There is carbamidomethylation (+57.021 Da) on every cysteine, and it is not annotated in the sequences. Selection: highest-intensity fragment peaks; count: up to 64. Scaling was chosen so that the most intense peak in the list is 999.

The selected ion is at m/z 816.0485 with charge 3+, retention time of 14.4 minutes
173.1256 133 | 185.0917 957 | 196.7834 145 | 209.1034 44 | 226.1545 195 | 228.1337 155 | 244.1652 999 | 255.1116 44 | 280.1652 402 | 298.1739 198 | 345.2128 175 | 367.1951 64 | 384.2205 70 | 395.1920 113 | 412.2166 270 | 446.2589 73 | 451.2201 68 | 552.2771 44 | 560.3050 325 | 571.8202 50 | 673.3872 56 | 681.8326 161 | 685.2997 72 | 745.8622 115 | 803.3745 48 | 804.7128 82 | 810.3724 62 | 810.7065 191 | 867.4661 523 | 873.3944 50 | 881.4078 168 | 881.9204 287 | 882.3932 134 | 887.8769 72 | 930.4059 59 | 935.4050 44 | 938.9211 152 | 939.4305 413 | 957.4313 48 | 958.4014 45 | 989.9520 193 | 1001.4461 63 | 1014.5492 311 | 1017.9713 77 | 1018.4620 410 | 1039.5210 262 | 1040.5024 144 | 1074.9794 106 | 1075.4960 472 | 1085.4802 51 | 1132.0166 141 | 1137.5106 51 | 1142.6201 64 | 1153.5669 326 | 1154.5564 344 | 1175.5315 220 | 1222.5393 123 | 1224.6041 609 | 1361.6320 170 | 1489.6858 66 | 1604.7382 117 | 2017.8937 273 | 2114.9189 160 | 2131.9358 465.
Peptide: PSINGTNGTN(+0.98)GAHANGDGHINTTPK
Match confidence: moderate
Next best: PSINGTN(+0.98)GTNGAHANGDGHINTTPK - very weak
Same sequence; the site is what is uncertain.
Protein: inositol-3-phosphate synthase (SMACR_06543, A0A8S8ZXD5); Location: 2-26; Precursor neutral mass: 2445.124 Da
Peak labels, taking the likeliest candidate: 244.1652 is y2; 345.2128 is y3; 446.2589 is y4; 560.3050 is y5; 673.3872 is y6; 867.4661 is y8; 1039.5210 is y10; 1153.5669 is y11; 1224.6041 is y12; 1361.6320 is y13; 1489.6858 is y15; 1604.7382 is y16; 881.9204 is y18(2+); 938.9211 is y19(2+); 1017.9713 is y21(2+); 1074.9794 is y22(2+); 185.0917 is b2; 298.1739 is b3; 412.2166 is b4; 957.4313 is b10; 1085.4802 is b12; 1222.5393 is b13; 226.1545 is y2-H2O; 873.3944 is y18-NH3(2+); 930.4059 is y19-NH3(2+); 2017.8937 is y21-NH3; 2131.9358 is y22-NH3; 280.1652 is b3-H2O; 395.1920 is b4-NH3; 552.2771 is b6-H2O; 939.4305 is b10-H2O; 935.4050 is b20-NH3(2+); 384.2205 is a4; 810.3724 is prec-NH3(3+); 209.1034 is AH internal; 228.1337 is IN internal

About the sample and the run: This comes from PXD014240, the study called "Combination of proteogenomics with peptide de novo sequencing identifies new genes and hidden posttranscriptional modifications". Material from Sordaria macrospora was analysed. Recorded for this sample: strain: R19027 (wild type); genotype: wild type; genome: PRJNA391581; material: mycelium; time: 7 days; medium: BMM liquid medium; method: trypsin digestion, pH 8. The proteins were cleaved with trypsin.